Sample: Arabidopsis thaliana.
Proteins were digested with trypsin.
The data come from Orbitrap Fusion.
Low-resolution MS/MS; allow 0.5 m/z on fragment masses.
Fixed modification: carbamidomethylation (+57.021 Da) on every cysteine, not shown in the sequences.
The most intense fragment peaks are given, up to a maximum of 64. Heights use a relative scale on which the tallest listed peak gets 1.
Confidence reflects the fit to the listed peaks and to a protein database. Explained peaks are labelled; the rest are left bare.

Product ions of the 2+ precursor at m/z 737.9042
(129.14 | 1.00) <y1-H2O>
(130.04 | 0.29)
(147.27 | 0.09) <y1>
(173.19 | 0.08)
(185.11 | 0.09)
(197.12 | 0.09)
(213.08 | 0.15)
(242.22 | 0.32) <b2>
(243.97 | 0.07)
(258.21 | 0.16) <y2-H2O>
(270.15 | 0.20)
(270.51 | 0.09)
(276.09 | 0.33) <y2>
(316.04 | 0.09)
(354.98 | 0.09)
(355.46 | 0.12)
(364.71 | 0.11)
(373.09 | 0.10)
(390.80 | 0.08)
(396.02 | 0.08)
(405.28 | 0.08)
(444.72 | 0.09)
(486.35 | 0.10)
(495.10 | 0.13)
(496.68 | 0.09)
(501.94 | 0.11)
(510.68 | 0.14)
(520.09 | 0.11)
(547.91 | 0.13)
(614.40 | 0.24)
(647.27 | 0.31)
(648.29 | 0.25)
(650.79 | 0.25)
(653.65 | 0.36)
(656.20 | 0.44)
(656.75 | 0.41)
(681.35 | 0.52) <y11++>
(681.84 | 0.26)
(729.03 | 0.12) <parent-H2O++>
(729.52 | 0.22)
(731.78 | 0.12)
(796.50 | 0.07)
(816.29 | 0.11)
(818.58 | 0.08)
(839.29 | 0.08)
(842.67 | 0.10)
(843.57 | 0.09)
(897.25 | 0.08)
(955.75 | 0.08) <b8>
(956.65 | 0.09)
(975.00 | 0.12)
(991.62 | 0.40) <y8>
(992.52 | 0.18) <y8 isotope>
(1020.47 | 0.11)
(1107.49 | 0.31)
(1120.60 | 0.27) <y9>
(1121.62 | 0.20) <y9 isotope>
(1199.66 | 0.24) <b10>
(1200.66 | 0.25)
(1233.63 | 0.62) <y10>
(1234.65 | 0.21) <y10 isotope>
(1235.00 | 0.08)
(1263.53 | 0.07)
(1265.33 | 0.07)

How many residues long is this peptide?
Its length is 12 residues.

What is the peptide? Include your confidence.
{"LKLETEKLEDEK": 0.99}